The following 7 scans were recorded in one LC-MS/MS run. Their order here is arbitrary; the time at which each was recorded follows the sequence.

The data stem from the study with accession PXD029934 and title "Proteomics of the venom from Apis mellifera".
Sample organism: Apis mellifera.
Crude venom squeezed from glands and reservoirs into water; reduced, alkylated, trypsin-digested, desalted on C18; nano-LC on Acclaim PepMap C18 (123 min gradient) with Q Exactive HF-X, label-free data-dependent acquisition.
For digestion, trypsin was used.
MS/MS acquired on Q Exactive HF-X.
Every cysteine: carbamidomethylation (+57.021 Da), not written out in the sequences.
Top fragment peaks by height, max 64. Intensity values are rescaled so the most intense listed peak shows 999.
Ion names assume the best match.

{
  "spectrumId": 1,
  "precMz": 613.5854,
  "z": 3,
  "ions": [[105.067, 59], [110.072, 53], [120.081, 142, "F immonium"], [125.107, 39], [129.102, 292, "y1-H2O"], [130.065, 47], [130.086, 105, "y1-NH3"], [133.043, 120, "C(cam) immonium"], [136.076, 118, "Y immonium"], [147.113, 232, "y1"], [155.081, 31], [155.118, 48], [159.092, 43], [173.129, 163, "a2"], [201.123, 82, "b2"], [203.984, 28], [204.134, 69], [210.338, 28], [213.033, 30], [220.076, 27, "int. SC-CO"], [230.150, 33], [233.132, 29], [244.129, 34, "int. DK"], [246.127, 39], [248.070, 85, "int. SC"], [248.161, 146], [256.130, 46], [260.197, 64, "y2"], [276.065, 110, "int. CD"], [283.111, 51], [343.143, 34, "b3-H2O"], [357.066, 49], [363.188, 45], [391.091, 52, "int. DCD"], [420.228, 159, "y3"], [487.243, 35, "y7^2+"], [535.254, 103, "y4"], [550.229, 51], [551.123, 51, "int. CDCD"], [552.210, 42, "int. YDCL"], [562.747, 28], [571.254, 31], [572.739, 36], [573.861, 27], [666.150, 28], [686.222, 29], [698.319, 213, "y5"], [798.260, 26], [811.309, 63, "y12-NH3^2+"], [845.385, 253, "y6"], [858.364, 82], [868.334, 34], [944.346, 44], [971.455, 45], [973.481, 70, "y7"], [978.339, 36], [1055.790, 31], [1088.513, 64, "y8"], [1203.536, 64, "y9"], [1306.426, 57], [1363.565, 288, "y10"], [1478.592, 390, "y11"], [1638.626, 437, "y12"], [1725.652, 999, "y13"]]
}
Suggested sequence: LSCDCDDKFYDCLK
Assignment confidence: high
Other candidates: none found
Recorded at 69.9 min

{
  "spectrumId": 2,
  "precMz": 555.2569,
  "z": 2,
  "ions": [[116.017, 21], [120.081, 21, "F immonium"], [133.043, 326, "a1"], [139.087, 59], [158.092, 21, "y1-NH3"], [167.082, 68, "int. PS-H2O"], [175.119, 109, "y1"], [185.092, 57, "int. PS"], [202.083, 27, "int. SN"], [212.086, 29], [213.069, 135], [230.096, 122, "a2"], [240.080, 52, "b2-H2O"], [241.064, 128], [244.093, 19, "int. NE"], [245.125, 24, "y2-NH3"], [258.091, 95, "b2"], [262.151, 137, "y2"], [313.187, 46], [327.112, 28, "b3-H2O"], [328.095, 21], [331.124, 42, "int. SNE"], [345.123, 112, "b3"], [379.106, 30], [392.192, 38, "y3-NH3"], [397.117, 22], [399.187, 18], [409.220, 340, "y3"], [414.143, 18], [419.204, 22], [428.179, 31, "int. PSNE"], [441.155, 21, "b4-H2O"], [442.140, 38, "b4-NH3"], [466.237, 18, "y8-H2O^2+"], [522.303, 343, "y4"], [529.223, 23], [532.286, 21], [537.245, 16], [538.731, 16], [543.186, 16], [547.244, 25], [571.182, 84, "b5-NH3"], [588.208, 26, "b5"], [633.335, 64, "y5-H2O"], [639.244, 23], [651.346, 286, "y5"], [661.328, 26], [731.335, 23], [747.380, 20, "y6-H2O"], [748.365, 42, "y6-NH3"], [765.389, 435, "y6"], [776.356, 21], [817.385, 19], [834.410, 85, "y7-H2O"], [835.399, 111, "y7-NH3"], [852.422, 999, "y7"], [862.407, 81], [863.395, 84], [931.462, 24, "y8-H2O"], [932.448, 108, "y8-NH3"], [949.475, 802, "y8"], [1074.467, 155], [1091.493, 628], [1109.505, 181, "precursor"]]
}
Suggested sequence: CPSNEIFSR
Assignment confidence: high
Other candidates: none found
Recorded at 30.5 min

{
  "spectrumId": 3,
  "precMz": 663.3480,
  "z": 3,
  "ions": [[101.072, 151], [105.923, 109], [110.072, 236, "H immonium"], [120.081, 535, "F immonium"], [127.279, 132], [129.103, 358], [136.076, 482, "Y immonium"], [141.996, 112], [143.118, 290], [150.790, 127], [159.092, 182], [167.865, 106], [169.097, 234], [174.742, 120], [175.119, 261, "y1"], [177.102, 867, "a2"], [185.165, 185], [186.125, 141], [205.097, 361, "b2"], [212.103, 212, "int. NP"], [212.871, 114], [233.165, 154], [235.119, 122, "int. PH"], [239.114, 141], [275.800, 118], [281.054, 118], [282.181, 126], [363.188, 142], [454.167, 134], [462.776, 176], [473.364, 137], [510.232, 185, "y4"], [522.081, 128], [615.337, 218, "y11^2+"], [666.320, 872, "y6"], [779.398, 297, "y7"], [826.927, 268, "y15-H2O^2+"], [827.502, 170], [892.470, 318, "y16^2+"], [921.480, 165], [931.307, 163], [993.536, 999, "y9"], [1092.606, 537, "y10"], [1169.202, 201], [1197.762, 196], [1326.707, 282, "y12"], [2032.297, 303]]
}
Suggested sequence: GFIETNPHVTILGVGYDR
Assignment confidence: high
Other candidates: none found
Recorded at 87.4 min

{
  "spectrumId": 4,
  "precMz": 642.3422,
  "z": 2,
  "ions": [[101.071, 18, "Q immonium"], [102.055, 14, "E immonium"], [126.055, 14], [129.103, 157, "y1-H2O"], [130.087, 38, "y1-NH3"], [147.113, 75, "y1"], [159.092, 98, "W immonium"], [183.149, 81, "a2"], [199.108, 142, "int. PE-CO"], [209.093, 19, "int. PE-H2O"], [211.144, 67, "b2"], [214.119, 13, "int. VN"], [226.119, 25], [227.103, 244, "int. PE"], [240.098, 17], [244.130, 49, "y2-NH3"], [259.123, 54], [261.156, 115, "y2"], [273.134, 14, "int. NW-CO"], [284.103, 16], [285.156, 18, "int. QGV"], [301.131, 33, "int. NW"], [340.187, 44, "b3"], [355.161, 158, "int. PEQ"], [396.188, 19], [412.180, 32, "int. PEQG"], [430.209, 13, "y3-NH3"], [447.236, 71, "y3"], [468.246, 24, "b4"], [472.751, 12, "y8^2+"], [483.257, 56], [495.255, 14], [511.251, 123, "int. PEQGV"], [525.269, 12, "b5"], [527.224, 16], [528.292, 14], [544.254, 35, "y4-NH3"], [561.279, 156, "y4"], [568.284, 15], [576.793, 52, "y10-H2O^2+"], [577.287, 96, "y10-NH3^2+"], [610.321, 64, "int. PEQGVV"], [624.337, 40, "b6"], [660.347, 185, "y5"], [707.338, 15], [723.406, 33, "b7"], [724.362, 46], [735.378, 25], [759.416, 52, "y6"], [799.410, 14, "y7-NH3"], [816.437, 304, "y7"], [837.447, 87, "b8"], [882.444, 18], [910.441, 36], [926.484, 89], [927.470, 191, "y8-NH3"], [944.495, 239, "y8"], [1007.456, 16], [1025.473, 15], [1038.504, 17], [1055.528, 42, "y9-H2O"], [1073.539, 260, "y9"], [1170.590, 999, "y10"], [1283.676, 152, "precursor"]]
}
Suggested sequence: IPEQGVVNWNK
Assignment confidence: high
Other candidates: none found
Recorded at 48.1 min

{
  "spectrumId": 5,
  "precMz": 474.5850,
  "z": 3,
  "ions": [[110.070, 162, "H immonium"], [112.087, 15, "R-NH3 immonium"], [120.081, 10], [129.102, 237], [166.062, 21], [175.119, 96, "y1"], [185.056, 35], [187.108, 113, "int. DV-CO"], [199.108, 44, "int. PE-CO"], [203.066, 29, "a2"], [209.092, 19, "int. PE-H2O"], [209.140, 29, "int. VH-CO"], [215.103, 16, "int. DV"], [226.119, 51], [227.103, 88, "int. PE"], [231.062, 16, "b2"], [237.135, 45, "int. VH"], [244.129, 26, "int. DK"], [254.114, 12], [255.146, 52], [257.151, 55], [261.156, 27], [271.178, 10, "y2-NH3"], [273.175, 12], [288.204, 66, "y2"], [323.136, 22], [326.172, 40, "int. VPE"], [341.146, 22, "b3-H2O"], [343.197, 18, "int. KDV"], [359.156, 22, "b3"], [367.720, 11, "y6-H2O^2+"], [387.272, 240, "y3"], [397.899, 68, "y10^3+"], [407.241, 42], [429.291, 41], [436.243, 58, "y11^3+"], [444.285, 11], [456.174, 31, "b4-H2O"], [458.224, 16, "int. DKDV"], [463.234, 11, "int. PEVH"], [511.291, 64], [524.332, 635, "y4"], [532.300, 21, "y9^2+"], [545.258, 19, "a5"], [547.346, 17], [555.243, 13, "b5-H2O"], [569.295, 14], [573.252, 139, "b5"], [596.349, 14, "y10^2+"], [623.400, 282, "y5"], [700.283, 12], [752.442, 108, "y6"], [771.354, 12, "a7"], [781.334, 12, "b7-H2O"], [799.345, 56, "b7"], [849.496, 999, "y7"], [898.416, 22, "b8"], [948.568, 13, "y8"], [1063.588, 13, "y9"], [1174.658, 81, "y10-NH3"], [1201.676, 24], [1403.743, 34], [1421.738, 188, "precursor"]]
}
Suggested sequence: DDKDVPEVHVIR
Assignment confidence: high
Other candidates: none found
Recorded at 30.9 min

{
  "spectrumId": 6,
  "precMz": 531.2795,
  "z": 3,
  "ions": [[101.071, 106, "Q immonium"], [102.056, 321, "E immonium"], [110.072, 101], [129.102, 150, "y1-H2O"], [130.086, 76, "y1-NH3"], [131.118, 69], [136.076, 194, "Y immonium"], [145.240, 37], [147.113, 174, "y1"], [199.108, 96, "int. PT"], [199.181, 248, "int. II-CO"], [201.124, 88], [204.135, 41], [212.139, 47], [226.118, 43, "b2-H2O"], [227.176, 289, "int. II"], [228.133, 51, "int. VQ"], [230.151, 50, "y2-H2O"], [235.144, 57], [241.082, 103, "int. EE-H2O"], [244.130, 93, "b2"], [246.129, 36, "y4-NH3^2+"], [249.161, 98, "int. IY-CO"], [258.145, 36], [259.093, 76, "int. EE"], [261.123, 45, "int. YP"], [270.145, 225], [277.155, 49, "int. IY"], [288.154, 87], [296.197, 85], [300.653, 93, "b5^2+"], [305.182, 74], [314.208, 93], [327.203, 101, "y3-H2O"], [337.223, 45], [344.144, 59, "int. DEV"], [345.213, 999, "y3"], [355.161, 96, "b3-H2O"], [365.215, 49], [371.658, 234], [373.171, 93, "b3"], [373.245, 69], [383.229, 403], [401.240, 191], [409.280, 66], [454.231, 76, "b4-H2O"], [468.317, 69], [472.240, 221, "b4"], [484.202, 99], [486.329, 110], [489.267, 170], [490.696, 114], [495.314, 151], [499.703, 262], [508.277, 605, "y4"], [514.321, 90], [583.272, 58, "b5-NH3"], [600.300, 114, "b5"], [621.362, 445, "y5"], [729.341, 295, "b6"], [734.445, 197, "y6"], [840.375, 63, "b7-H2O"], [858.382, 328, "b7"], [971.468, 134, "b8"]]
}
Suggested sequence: KDEVQEEIIYPTK
Assignment confidence: high
Other candidates: none found
Recorded at 40.8 min

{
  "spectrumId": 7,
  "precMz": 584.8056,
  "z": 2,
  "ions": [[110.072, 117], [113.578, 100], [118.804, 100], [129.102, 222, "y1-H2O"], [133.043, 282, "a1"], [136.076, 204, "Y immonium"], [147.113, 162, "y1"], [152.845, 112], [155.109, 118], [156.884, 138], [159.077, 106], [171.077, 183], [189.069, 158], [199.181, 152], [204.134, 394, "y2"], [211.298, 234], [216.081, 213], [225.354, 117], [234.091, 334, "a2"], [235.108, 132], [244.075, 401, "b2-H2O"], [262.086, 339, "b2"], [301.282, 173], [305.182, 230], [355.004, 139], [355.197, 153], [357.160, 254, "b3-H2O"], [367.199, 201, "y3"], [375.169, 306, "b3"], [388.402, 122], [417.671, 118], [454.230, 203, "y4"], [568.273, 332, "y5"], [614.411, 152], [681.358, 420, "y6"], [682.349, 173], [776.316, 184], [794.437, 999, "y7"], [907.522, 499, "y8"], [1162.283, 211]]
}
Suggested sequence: CTILINSYGK
Assignment confidence: high
Other candidates: none found
Recorded at 44.4 min